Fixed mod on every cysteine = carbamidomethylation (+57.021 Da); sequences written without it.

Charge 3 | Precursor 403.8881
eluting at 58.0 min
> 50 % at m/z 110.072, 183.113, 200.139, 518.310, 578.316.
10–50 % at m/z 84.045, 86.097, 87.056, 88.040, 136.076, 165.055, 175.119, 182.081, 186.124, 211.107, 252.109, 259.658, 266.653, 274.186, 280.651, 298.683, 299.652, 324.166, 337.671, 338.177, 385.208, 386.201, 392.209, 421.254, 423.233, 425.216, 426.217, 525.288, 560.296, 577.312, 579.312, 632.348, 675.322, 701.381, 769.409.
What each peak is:
y1 175.119
y2 274.186
y3 421.254
y4 518.310
y4^2 259.658
y5 632.348
y6 769.409
y6^2 385.208
b2-17 211.107
b3-18 324.166
b4-18 423.233
b5-18 560.296
b5-18^2 280.651
b6-17 675.322
b6-18^2 337.671
b7-18^2 386.201
a2 200.139
int. HN 252.109
immonium Q-17 84.045
immonium N 87.056
immonium H 110.072
Peptide: QVNVHNPFVR, high
Mass error: +0.9 ppm; Share of listed intensity explained: 56%; Bonds covered: 6 of 9; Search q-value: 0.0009; Organism: Nematostella vectensis; Peptide ends: one end was not made by the enzyme

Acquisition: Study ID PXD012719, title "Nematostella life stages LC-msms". Species of origin: Nematostella vectensis. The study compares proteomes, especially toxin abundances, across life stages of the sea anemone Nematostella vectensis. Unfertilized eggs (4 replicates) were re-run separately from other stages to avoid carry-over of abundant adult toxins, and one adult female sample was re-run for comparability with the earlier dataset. The peptides come from proteins digested with trypsin. Acquired on Q Exactive with HCD.